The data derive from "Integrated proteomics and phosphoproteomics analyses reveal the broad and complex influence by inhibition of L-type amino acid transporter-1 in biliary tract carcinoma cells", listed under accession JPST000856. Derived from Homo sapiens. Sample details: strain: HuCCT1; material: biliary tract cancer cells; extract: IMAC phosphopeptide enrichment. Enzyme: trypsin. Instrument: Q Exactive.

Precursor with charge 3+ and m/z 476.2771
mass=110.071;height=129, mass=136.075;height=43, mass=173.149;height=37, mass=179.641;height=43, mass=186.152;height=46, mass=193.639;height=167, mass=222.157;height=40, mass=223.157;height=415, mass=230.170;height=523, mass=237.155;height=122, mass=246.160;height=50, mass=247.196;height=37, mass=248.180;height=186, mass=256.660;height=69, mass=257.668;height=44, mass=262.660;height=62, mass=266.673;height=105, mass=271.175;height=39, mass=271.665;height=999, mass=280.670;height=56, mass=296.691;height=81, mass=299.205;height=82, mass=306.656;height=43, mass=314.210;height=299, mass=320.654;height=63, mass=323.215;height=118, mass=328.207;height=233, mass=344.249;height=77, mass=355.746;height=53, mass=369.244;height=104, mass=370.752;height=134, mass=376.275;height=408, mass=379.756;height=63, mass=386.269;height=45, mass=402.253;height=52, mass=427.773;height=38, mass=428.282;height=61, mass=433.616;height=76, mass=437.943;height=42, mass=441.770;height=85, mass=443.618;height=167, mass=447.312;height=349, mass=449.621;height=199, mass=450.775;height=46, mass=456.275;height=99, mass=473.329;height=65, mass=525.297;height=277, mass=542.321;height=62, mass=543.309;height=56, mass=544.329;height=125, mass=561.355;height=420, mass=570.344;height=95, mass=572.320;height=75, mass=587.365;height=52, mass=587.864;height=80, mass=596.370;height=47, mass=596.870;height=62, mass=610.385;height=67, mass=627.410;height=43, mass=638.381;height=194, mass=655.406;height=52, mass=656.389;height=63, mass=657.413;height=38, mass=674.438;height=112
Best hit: (tmt)-RSS(ph)LLNAK(tmt) (0.70) or (tmt)-RSS(ph)ILNAK(tmt) (0.30)
Leucine and isoleucine cannot be told apart here.
Precursor neutral mass: 1425.809 Da
Peak identities under the best match: 193.639 b1++, 230.170 whole tag, 237.155 b2++, 271.665 b3-H3PO4++, 320.654 b3++, 328.207 b4-H3PO4++, 376.275 y1, 386.269 b1, 441.770 b6-H3PO4++, 443.618 prec-H3PO4+++, 447.312 y2, 456.275 b2-NH3, 542.321 b3-H3PO4, 544.329 y3-NH3, 561.355 y3, 655.406 b4-H3PO4, 657.413 y4-NH3, 674.438 y4